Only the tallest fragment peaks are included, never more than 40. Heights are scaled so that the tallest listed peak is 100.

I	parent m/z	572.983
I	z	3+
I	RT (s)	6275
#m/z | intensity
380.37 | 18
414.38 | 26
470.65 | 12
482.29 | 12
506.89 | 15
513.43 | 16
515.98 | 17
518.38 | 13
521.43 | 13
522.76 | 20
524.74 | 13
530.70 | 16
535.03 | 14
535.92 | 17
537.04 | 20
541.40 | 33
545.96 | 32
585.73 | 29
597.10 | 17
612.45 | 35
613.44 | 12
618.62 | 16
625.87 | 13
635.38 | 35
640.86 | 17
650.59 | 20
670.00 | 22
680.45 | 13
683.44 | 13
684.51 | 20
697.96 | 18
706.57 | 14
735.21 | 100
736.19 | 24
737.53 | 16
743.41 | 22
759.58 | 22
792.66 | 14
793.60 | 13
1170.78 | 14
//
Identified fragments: 541.40 [y5+], 612.45 [y6+ +A], 759.58 [y7+ +F], 537.04 [y10++ +LSL], 585.73 [y11++ +P], 684.51 [y13++ +VV], 735.21 [y14++ +T], 414.38 [b8-H2O++], 613.44 [y6+ isotope]
Call: TM[Oxidation]TVVPLSLFAASHVK, 99%
Mods: oxidation on M2 | Theoretical neutral mass: 1715.9280 Da | Share of listed intensity explained: 36% | Bonds covered: 7 of 15 | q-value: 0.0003 | Measured neutral mass: 1715.927 Da | Order taken from the database: T1-M2, L7-L9, A12-K16

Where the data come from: The sample was taken from Haloferax volcanii. The study maps the protein-protein interaction network of archaeal translation initiation factors and RNA polymerase subunits in Haloferax volcanii. N-terminally His6-tagged baits were overproduced in deletion or wild-type strains, affinity isolated under high salt, and co-isolated proteins identified by LC-MS/MS, with DHFR-overproducing and empty-vector strains as negative controls, in three biological replicates. Sample conditions: material: cytoplasmic extract, nickel affinity eluate; extract: His6-tag co-affinity isolation, tryptic digest. Peptides were generated by digestion with trypsin. Acquisition details: instrument LTQ Orbitrap Velos, fragmentation CID. Low-resolution MS/MS; allow 0.5 m/z on fragment masses.